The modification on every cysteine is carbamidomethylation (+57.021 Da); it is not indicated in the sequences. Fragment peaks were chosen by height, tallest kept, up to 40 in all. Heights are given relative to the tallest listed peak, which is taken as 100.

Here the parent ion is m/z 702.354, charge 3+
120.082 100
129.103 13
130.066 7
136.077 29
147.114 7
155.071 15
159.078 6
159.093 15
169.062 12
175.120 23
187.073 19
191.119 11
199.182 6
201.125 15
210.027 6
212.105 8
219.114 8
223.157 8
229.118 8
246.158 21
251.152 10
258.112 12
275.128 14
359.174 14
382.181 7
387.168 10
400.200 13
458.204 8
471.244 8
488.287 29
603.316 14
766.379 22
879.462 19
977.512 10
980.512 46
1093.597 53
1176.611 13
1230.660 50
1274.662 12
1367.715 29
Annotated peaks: 175.12 y1+ +R | 246.16 y2+ +A | 488.29 y4+ +LE | 603.32 y5+ +D | 766.38 y6+ +Y | 879.46 y7+ +L | 980.51 y8+ +T | 1093.60 y9+ +L | 1230.66 y10+ +H | 1367.72 y11+ +H | 187.07 b2+ +EG | 258.11 b3+ +A | 169.06 b2-H2O+ | 387.17 b4-H2O+ | 458.20 b5-H2O+ | 159.08 a2+ | 191.12 AF-CO internal | 219.11 AF internal | 223.16 HL-CO internal | 251.15 HL internal | 275.13 HH internal | 382.18 FAY internal | 400.20 YVH internal | 120.08 imm. F | 136.08 imm. Y
ID: EGAFAYVHHLTLYDLEAR
P(correct): 99%
Monoisotopic mass: 2104.0378 Da; Matched intensity: 79%; Backbone bonds with an ion: 12 of 17; Protein: Guanine nucleotide exchange protein SMCR8 (SMCR8, Q8TEV9); Species: Homo sapiens; Measured neutral mass: 2104.040 Da

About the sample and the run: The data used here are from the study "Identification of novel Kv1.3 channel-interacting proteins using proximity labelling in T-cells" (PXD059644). Source species: Homo sapiens. Sample details: strain: Jurkat clone E6-1; material: cells; medium: RPMI-1640 with 10% FBS. Cleaved with trypsin. Recorded on Q Exactive. Fragment peaks have been charge-reduced to 1+ wherever their charge could be determined.